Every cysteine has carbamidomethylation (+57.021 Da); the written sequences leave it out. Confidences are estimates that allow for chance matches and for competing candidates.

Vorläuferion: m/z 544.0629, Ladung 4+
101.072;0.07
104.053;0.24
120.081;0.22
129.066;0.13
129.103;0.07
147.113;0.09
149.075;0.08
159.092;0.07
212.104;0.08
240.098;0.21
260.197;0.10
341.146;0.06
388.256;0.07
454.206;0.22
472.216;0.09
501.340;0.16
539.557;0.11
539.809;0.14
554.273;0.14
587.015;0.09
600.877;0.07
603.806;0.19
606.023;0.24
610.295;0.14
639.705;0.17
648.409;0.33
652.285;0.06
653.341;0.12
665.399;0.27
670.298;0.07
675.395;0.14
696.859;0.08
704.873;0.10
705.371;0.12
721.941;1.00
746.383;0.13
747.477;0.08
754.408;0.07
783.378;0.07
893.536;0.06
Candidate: [Carbamyl]-YHKMKIERPVTVFLQLK [high]
Calculated monoisotopic mass: 2172.2242 Da
Error: -0.8 ppm
Matched intensity: 56%
Organism: Homo sapiens
Order not shown by the fragments: Y1-K5, R8-T11
Peak annotations:
imm. Q: 101.072
imm. M: 104.053
imm. F: 120.081
y1-H2O: 129.103
y1: 147.113
y2: 260.197
y3: 388.256
y4: 501.340
precursor-H2O(4+): 539.557
precursor-NH3(4+): 539.809
y10(2+): 600.877
y5: 648.409
y11(2+): 665.399
b11-H2O(2+): 704.873
b11-NH3(2+): 705.371
y12(2+): 721.941
y6: 747.477
b12-H2O(2+): 754.408

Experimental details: The sample is from Homo sapiens. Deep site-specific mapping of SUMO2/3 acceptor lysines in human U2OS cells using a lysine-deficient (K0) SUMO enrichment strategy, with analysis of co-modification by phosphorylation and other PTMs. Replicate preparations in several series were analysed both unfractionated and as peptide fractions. Conditions of this sample: strain: U2OS; material: cells; method: Q Exactive HF; fraction: F6. How were the ions fragmented? By HCD.